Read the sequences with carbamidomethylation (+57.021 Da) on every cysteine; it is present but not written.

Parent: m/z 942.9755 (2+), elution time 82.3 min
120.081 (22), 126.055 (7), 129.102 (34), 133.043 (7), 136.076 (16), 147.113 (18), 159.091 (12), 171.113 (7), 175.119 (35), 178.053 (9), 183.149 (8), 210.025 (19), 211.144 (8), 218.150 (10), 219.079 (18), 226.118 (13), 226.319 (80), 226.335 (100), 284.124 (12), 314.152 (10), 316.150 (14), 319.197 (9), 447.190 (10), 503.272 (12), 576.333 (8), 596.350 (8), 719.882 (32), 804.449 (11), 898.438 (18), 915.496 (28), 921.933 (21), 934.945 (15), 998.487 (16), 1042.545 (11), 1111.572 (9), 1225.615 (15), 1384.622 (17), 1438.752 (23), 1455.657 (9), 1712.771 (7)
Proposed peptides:
#1 MSLDPADLTHDISGLTAK: 0.90
Formula: C80H133N21O29S
Calculated monoisotopic mass: 1883.9299 Da
Matched intensity: 30%
Neutral mass: 1883.936 Da
Residues the ladder does not order: M1-S2, L3-D4, P5-L8, T9-H10, D11-I12, S13-L15
Fragment matches: 129.102 y1-18; 147.113 y1; 218.150 y2; 219.079 b2; 284.124 int. DPA; 314.152 b3-18; 316.150 int. SLD; 319.197 y3; 447.190 b4; 576.333 y6; 719.882 y14^2+; 804.449 y8; 1042.545 y10; 1438.752 y14

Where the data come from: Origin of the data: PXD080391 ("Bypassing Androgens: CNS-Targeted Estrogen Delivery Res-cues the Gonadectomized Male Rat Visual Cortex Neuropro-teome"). The sample comes from Rattus norvegicus. Recorded for this sample: strain: Brown Norway; material: visual cortex. Cleavage enzyme: trypsin. Recorded on Orbitrap Exploris 480.